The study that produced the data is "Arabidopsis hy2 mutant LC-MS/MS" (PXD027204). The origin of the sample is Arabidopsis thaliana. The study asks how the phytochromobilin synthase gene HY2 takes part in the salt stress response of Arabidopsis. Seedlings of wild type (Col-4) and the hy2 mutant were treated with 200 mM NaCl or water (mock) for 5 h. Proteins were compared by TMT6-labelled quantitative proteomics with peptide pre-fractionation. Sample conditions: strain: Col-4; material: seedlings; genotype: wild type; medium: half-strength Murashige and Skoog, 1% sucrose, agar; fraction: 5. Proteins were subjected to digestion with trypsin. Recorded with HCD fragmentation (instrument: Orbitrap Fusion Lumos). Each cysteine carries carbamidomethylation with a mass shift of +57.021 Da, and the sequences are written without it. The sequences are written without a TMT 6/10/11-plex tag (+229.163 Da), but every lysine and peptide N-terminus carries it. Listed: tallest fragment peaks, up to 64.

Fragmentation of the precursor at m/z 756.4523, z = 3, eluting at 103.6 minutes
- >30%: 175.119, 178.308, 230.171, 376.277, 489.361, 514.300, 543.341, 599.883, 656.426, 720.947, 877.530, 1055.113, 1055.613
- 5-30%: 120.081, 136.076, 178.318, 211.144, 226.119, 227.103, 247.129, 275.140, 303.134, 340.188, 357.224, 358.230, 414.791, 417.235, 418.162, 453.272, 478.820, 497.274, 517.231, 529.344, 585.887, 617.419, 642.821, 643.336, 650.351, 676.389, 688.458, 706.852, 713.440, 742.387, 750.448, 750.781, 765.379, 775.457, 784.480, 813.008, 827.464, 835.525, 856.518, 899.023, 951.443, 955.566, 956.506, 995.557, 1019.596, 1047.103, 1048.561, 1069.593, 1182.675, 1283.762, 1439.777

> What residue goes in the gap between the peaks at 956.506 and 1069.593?
The gap comes to 113.087. The residue that fits is leucine or isoleucine (L/I), residue mass 113.084.

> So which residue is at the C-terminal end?
R = arginine.

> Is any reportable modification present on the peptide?
Negative.

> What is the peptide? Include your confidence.
QLKQELLEAIEPLER
How sure: 99%
Other candidates: none close

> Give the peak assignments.
- y1+, 175.119
- internal-PL, 211.144
- internal-EP, 227.103
- whole tag, 230.171
- internal-IEP, 340.188
- b1+, 358.230
- b3++, 414.791
- internal-IEPL, 453.272
- b4++, 478.820
- y4-NH3+, 497.274
- y4+, 514.300
- b5++, 543.341
- b6++, 599.883
- b7++, 656.426
- b8++, 720.947
- parent-H2O+++, 750.448
- parent-NH3+++, 750.781
- b10++, 813.008
- y7+, 827.464
- b11++, 877.530
- y13++, 899.023
- y14++, 955.566
- y8+, 956.506
- y9+, 1069.593
- y10+, 1182.675
- y12+, 1439.777

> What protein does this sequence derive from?
Probable plastid-lipid-associated protein 4, chloroplastic (PAP4, Q9LU85), residues 73 to 87; it is shared, with other genes numbering 1.

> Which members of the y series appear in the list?
y1, y4, y7, y8, y9, y10, y12, y13 and y14.

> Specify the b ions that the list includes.
b1, b3, b4, b5, b6, b7, b8, b10 and b11.

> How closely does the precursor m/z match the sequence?
The expected m/z is 756.4507, making the error +2.1 ppm.